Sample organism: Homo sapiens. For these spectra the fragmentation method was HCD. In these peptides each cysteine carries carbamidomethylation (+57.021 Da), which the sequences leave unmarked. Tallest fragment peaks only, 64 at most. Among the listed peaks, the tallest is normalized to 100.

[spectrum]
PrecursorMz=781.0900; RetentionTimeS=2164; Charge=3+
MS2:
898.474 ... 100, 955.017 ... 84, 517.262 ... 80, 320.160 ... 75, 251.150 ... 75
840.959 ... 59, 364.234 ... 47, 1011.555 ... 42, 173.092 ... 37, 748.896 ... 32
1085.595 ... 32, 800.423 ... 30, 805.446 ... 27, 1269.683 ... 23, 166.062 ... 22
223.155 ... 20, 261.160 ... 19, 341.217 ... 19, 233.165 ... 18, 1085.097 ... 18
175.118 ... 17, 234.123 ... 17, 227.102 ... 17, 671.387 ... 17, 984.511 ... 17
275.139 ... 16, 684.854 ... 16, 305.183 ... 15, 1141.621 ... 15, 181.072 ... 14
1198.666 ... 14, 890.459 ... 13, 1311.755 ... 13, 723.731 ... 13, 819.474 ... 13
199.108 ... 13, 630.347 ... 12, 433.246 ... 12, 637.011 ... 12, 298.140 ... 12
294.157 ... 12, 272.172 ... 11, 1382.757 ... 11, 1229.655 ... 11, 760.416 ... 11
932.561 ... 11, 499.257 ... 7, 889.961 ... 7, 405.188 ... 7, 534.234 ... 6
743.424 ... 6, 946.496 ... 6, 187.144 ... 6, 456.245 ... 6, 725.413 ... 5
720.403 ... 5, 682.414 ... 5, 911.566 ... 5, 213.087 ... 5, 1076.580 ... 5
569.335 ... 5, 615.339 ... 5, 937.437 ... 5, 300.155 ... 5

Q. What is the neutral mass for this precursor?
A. Result 2340.248 Da; calc: (m/z − 1.00728) × 3.

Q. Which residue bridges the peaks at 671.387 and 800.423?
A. Taking the difference yields 129.036, in agreement with glutamate (E), residue mass 129.043.

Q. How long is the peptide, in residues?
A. The peptide is 21 residues long.

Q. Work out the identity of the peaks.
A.
| m/z | ion |
|---|---|
| 175.118 | y1 |
| 671.387 | y6 |
| 800.423 | y7 |
| 984.511 | y9 |
| 684.854 | y12++ |
| 748.896 | y13++ |
| 805.446 | y14++ |
| 840.959 | y15++ |
| 898.474 | y16++ |
| 955.017 | y17++ |
| 1011.555 | y18++ |
| 1085.097 | y19++ |
| 723.731 | y19+++ |
| 173.092 | b2 |
| 320.160 | b3 |
| 433.246 | b4 |
| 889.961 | y16-NH3++ |
| 946.496 | y17-NH3++ |
| 1076.580 | y19-NH3++ |
| 233.165 | internal FL-CO |
| 261.160 | internal FL |
| 300.155 | internal LDA |
| 890.459 | y16-NH3++ 13C |
| 1085.595 | y19++ 13C |

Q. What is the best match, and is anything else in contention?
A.
- TAFLLDALKNNRPSEGPLQTR, 0.99